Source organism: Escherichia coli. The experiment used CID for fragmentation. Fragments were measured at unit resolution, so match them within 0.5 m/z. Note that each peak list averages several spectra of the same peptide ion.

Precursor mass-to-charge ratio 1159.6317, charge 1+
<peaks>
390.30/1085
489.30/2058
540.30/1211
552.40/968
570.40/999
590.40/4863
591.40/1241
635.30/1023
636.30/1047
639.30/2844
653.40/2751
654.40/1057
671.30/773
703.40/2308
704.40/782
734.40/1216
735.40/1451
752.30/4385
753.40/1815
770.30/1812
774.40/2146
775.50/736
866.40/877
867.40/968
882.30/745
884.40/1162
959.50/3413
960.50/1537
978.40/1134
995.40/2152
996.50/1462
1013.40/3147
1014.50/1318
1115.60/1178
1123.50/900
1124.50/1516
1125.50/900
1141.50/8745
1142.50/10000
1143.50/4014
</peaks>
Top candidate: VTGQALTVNEK (confidence 0.99)
Formula: C49H86N14O18; From protein: Succinate dehydrogenase flavoprotein subunit (sdhA, P0AC41); Residues: 364-374; Order taken from the database: V1-T2, G3-Q4, N9-E10
Peaks accounted for: y3 = 390.30 | y4 = 489.30 | b6-H2O = 552.40 | b6 = 570.40 | y5 = 590.40 | y5+i = 591.40 | b7-H2O = 653.40 | b7-H2O+i = 654.40 | b7 = 671.30 | y6 = 703.40 | y6+i = 704.40 | b8-H2O = 752.30 | b8-H2O+i = 753.40 | b8 = 770.30 | y7 = 774.40 | y7+i = 775.50 | b9-H2O = 866.40 | b9 or y8-H2O = 884.40 | y9 = 959.50 | y9+i = 960.50 | b10-H2O = 995.40 | b10-H2O+i = 996.50 | b10 = 1013.40 | b10+i = 1014.50 | precursor-H2O = 1141.50 | precursor-NH3 = 1142.50